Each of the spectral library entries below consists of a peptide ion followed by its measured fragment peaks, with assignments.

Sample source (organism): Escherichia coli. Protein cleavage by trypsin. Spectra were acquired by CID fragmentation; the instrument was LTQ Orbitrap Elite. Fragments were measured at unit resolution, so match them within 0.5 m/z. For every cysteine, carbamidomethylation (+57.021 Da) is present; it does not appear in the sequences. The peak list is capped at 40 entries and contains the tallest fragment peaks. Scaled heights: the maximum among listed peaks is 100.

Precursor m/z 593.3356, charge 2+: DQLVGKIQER
175.08: 16 y1
185.13: 12
243.96: 100 b2
244.74: 13
260.19: 23
289.08: 17
311.34: 12
334.22: 42
339.41: 23
343.34: 15
357.09: 74 b3
358.03: 20 b3 iso1
362.23: 14
383.21: 16
388.30: 11
389.29: 15
407.33: 14
410.80: 10
415.33: 14 y7^2
456.47: 16
529.22: 75
530.39: 21
533.36: 12
545.19: 23 y4
548.75: 12
550.47: 10
558.49: 26
565.37: 15
575.21: 88
576.15: 71
577.24: 21
585.25: 17
673.37: 16 y5
730.39: 93 y6
731.43: 45 y6 iso1
829.38: 20 y7
830.24: 34
848.15: 10
849.47: 13
1021.35: 10
Confidence in the match: 0.99

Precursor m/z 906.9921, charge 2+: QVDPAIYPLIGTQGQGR
284.02: 7
325.07: 8 b3-H2O
343.03: 8
423.16: 12 b4-NH3
445.36: 8
466.32: 11
494.08: 34 b5-NH3
494.84: 7
495.45: 9
499.21: 10
511.29: 11 b5
600.45: 7
607.06: 27 b6-NH3
624.26: 57 b6
646.40: 15 y6
703.16: 38 y7
704.42: 18
769.61: 9
770.39: 7
787.24: 43 b7
788.42: 13 b7 iso1
793.47: 7 y15^2
816.43: 17 y8
838.88: 10
877.35: 10
885.02: 8
886.85: 15
888.33: 11
889.34: 13
898.28: 13
984.56: 7
1026.51: 87 y10
1027.62: 32 y10 iso1
1094.73: 8
1110.51: 10 b10
1189.47: 100 y11
1190.71: 65
1302.63: 16 y12
1303.58: 9 y12 iso1
1470.76: 7 y14
Confidence in the match: 0.99

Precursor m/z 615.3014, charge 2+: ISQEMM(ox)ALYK
281.88: 14
284.09: 12
310.03: 56 y2
311.23: 16
312.16: 9
338.93: 27
355.05: 14
423.22: 11 y3
424.01: 26
425.19: 8
452.19: 64
453.31: 17
458.16: 16 b4
473.10: 8
490.37: 12
494.12: 17 y4
506.92: 12
514.94: 11
518.06: 14
530.09: 24
530.81: 18
553.34: 9
558.95: 16
597.28: 18
641.07: 20 y5
711.14: 24
772.24: 20 y6
778.31: 100
779.41: 34
872.17: 9
873.38: 16
874.39: 8
875.40: 9
901.32: 21 y7
902.41: 15 y7 iso1
920.45: 12
945.30: 11
1029.32: 14 y8
1116.17: 11
1117.17: 10
Confidence in the match: 0.90
Other possibilities: ISQEM(ox)MALYK (confidence 0.10)